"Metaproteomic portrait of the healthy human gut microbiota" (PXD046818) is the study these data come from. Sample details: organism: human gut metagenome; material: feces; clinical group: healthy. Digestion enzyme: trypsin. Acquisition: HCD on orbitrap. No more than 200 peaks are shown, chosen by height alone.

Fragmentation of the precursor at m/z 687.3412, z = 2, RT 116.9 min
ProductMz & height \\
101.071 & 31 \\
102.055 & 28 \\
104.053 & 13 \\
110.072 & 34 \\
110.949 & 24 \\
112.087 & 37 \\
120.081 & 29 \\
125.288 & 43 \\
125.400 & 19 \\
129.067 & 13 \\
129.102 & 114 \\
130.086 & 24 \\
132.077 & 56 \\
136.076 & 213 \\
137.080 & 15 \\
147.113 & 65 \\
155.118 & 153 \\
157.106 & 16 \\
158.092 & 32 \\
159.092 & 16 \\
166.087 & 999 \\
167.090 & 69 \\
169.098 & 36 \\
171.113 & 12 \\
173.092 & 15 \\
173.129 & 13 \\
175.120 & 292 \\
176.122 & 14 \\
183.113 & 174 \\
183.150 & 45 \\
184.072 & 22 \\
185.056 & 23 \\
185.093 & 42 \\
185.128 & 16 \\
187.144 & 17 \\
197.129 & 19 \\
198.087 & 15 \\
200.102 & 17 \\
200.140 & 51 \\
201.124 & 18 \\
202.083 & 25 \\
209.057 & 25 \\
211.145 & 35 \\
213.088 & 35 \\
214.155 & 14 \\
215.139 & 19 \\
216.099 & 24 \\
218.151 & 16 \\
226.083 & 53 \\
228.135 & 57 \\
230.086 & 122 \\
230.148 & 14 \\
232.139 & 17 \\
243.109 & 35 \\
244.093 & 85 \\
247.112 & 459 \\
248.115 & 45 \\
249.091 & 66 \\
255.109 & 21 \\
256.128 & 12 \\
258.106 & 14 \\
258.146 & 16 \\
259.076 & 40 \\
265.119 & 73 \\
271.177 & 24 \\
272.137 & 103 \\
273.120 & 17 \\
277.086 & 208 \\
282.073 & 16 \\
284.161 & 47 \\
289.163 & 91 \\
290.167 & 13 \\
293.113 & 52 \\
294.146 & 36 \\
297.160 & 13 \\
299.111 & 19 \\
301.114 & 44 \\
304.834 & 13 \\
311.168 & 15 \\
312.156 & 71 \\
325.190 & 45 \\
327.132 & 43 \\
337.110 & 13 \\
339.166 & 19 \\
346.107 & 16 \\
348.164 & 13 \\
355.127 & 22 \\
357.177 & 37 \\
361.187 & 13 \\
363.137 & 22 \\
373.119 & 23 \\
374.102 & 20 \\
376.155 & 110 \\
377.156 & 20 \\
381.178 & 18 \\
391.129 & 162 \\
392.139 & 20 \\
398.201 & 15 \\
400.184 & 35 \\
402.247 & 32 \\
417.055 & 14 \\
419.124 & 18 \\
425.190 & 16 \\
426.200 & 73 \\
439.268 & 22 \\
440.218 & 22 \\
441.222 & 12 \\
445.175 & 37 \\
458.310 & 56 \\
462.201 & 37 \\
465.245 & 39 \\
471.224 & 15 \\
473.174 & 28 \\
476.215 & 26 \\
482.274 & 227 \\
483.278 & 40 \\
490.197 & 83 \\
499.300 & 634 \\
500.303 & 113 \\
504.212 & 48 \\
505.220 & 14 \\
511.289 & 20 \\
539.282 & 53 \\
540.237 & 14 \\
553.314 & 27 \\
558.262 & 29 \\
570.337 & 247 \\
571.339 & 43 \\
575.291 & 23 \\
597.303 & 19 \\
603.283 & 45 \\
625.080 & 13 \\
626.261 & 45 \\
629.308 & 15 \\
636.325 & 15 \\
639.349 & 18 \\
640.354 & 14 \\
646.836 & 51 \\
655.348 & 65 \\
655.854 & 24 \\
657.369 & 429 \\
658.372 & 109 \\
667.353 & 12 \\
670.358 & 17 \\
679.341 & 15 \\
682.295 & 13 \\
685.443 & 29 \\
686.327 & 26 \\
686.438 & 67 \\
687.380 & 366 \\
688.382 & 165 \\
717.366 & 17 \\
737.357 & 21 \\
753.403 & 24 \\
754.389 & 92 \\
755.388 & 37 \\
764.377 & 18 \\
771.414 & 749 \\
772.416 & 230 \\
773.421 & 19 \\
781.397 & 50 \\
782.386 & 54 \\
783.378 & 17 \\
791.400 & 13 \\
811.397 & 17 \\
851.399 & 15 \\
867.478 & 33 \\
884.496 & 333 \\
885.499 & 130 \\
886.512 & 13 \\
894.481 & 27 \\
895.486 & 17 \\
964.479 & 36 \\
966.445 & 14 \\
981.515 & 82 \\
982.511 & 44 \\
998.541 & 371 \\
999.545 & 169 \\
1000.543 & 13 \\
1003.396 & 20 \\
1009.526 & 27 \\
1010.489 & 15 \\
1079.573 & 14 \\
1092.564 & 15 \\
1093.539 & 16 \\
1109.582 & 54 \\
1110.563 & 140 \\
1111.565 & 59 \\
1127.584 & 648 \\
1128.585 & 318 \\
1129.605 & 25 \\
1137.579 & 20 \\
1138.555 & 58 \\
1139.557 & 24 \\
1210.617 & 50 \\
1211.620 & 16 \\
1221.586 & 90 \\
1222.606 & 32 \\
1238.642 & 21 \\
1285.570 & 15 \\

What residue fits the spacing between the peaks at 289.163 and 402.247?
Spacing 113.084 -> leucine or isoleucine (L/I), residue mass 113.084.

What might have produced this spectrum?
VM(ox)ENLNSAPINR 90%

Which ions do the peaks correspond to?
- Imm-E, 102.055
- Imm-M, 104.053
- Imm-R-NH3, 112.087
- y1-NH3+, 158.092
- AP internal, 169.098
- y1+, 175.120
- y1+ isotope, 176.122
- b2-CH4SO+, 183.113
- PI-CO internal, 183.150
- NS-H2O internal, 184.072
- NL-CO internal, 200.140
- NS internal, 202.083
- PI internal, 211.145
- EN-CO internal, 216.099
- EN-H2O internal, 226.083
- NL internal, 228.135
- EN internal, 244.093
- b2+, 247.112
- b2+ isotope, 248.115
- M(ox)E-CO internal, 249.091
- NSA-H2O internal, 255.109
- SAP internal, 256.128
- M(ox)E-H2O internal, 259.076
- y2-NH3+, 272.137
- NSA internal, 273.120
- M(ox)E internal, 277.086
- y2+, 289.163
- y2+ isotope, 290.167
- b3-CH4SO+, 312.156
- PIN internal, 325.190
- ENL-H2O internal, 339.166
- ENL internal, 357.177
- M(ox)EN-H2O internal, 373.119
- b3+, 376.155
- b3+ isotope, 377.156
- M(ox)EN internal, 391.129
- y3+, 402.247
- b4-CH4SO+, 426.200
- a4+, 462.201
- ENLN internal, 471.224
- b4-NH3+, 473.174
- y4-NH3+, 482.274
- y4-NH3+ isotope, 483.278
- b4+, 490.197
- y4+, 499.300
- y4+ isotope, 500.303
- M(ox)ENL internal, 504.212
- M(ox)ENL internal isotope, 505.220
- b5-CH4SO+, 539.282
- y5-NH3+, 553.314
- y5+, 570.337
- y5+ isotope, 571.339
- a5+, 575.291
- b5+, 603.283
- p-CH4SO++, 655.348
- p-CH4SO++ isotope, 655.854
- y6+, 657.369
- y6+ isotope, 658.372
- y7-H2O+, 753.403
- y7-NH3+, 754.389
- y7-NH3+ isotope, 755.388
- y7+, 771.414
- y7+ isotope, 772.416
- y7+ 2nd isotope, 773.421
- b8-CH4SO+, 811.397
- y8-NH3+, 867.478
- y8+, 884.496
- y8+ isotope, 885.499
- y9-NH3+, 981.515
- y9-NH3+ isotope, 982.511
- y9+, 998.541
- y9+ isotope, 999.545
- y9+ 2nd isotope, 1000.543
- y10-H2O+, 1109.582
- y10-NH3+, 1110.563
- y10-NH3+ isotope, 1111.565
- y10+, 1127.584
- y10+ isotope, 1128.585
- y11-CH4SO+, 1210.617
- y11-CH4SO+ isotope, 1211.620

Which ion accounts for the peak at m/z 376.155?
The peak at m/z 376.155 is the ion b3+, which here means the first 3 residues (VME), charge 1+.

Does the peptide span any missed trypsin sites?
The peptide contains none.